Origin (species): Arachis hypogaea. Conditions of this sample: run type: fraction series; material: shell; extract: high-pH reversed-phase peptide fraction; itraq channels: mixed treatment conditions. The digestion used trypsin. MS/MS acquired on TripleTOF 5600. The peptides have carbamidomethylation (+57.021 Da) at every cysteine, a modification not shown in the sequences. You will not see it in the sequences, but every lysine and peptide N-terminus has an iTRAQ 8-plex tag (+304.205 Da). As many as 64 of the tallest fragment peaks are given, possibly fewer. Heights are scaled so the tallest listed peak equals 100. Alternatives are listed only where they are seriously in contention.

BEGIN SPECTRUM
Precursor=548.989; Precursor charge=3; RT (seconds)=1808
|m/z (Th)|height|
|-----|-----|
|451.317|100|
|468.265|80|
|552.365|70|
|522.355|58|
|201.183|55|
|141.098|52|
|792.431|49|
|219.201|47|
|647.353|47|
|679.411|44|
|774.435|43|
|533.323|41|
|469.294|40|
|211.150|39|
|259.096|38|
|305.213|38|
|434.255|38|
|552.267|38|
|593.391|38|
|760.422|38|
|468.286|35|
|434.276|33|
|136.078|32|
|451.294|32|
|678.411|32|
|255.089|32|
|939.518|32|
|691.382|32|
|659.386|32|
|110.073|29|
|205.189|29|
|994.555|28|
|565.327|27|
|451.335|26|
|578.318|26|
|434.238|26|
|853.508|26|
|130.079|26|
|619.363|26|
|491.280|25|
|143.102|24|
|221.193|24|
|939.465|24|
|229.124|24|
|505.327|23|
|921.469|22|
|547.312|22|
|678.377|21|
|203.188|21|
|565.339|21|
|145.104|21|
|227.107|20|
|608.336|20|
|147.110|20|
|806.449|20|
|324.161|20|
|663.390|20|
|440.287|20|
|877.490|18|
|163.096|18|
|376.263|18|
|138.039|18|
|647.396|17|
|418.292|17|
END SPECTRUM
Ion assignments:
- 451.32: y1 +K
- 522.36: y2 +A
- 593.39: y3 +A
- 434.26: b1 +E
- 491.28: b2 +G
- 578.32: b3 +S
- 691.38: b4 +L
- 792.43: b5 +T
- 939.52: b6 +F
- 505.33: y2-NH3
- 469.29: y6-NH3 2+
- 774.44: b5-H2O
- 305.21: whole tag
Ranked matches:
#1 EGSLTFLAAK (99%)
Modified residues: only the fixed ones
Elemental formula: C61[13C]14H125N17[15N]2O21
Cleavages seen: 9 of 9
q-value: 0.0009
Order taken from the database: none